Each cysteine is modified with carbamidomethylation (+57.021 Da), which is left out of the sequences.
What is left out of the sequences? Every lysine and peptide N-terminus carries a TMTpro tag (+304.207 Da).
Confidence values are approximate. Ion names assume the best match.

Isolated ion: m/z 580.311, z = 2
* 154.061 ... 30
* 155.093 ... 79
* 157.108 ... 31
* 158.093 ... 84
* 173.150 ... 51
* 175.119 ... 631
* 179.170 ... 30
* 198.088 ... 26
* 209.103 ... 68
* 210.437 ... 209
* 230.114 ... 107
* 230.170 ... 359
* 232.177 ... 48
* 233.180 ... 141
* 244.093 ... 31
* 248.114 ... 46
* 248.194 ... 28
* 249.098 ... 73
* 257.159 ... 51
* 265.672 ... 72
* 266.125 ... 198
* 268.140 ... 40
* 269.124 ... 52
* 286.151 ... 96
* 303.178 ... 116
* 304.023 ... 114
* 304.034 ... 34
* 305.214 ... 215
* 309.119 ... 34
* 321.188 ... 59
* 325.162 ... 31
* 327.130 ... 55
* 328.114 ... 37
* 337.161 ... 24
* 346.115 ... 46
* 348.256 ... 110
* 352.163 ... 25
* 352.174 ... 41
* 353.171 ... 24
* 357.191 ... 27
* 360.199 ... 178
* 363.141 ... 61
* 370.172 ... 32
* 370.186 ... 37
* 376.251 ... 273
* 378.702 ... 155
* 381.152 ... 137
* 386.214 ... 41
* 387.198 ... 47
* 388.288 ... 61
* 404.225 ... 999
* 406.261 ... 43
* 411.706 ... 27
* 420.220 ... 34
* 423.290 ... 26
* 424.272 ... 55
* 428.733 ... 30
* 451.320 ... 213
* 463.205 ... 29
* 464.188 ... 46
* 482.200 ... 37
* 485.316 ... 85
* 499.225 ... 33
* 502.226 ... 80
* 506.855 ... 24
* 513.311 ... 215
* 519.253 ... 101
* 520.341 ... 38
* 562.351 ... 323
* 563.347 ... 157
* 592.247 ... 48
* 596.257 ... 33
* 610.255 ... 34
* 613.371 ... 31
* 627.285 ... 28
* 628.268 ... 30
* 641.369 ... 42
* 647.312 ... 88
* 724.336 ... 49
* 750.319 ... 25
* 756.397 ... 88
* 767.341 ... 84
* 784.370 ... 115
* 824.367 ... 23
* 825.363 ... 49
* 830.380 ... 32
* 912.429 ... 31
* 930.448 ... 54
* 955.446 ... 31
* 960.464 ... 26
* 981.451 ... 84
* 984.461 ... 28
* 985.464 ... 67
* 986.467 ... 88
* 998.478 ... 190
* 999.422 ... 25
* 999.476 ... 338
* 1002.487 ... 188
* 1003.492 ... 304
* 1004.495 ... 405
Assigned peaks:
y1: 175.119
y2: 303.178
y3: 404.225
y4: 519.253
y5: 647.312
y6: 784.370
b1: 376.251
b2: 513.311
b3: 641.369
b4: 756.397
b4 2+: 378.702
y1-H2O: 157.108
y1-NH3: 158.093
y2-NH3: 286.151
y3-H2O: 386.214
y3-NH3: 387.198
y4-NH3: 502.226
y6-NH3: 767.341
b4-NH3 2+: 370.186
b5-H2O 2+: 420.220
a1: 348.256
a2: 485.316
a3: 613.371
internal HQD: 381.152
internal HQDT: 482.200
intact tag: 305.214
Call: AHQDTQR, confident
Molecular formula: C41[13C]7H79N15[15N]2O16
Monoisotopic mass: 1158.6066 Da
Bond coverage: 6 of 6
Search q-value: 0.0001
Source protein: Catenin beta-1 (Ctnnb1, Q9WU82)
Residues: 543-549
Protein's organism: Rattus norvegicus

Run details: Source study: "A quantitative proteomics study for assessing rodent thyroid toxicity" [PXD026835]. The sample derives from Rattus norvegicus. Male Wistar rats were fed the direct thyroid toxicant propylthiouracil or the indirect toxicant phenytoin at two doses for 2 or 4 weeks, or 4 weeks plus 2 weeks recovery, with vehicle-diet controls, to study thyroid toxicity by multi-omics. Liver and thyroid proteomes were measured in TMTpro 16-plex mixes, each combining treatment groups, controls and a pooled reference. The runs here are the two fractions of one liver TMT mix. Digestion enzyme: trypsin. Instrument: Q Exactive HF (fragmentation by HCD).